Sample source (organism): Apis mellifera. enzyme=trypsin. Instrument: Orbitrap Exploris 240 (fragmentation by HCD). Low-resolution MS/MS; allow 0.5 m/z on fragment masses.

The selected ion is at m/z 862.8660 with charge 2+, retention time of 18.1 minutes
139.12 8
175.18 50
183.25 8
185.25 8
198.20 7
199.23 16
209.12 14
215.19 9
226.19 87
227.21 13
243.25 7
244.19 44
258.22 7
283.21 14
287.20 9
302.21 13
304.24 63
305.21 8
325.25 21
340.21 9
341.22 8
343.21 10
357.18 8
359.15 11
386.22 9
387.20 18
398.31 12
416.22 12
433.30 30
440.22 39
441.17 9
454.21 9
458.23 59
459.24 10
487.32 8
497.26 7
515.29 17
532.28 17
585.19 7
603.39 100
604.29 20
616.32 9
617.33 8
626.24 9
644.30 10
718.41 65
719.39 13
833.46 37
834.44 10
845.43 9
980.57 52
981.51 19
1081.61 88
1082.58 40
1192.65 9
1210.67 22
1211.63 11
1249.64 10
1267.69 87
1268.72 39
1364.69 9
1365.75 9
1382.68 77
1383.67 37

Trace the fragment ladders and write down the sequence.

Given a precursor m/z of 862.8660 and a charge of 2+, the neutral mass equals 1723.717 Da.

y ions: C-terminus first, starting mass water plus a proton (19.018):
y1 175.18: +156.16 = R
y2 304.24: +129.06 = E
y3 433.30: +129.06 = E
y4 532.28: +98.98 = V
y5 603.39: +71.11 = A
y6 718.41: +115.02 = D
y7 833.46: +115.05 = D
y8 980.57: +147.11 = F
y9 1081.61: +101.04 = T
y10 1210.67: +129.06 = E
y11 1267.69: +57.02 = G
y12 1382.68: +114.99 = D
Intact peptide (MH+) less the final y ion: 342.04 = maybe R + W; order not shown

b series, reading in from the N-terminus, initial value a proton (1.007):
b2 215.19: +214.18 = maybe D + V, or L/I + T; order not shown
b3 343.21: +128.02 = K/Q
b4 458.23: +115.02 = D
b5 515.29: +57.06 = G
b6 644.30: +129.01 = E

These steps get as far as {214.18}(K/Q)DGETFDDAVEER, leaving the gaps open.

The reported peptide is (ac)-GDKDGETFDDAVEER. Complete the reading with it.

(ac)-GD weighs 214.059, for the gap of 214.18.
The whole peptide comes to 1723.717 Da, against 1723.717 measured.

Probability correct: 99%
Annotated peaks: 175.18 (y1), 198.20 (b2-NH3), 215.19 (b2), 287.20 (y2-NH3), 304.24 (y2), 325.25 (b3-H2O), 343.21 (b3), 416.22 (y3-NH3), 433.30 (y3), 440.22 (b4-H2O), 458.23 (b4), 459.24 (b4 13C), 487.32 (a5), 497.26 (b5-H2O), 515.29 (b5), 532.28 (y4), 603.39 (y5), 604.29 (y5 13C), 616.32 (a6), 626.24 (b6-H2O), 644.30 (b6), 718.41 (y6), 719.39 (y6 13C), 833.46 (y7), 834.44 (y7 13C), 980.57 (y8), 981.51 (y8 13C), 1081.61 (y9), 1082.58 (y9 13C), 1192.65 (y10-H2O), 1210.67 (y10), 1211.63 (y10 13C), 1249.64 (y11-H2O), 1267.69 (y11), 1268.72 (y11 13C), 1364.69 (y12-H2O), 1365.75 (y12-H2O 13C), 1382.68 (y12), 1383.67 (y12 13C)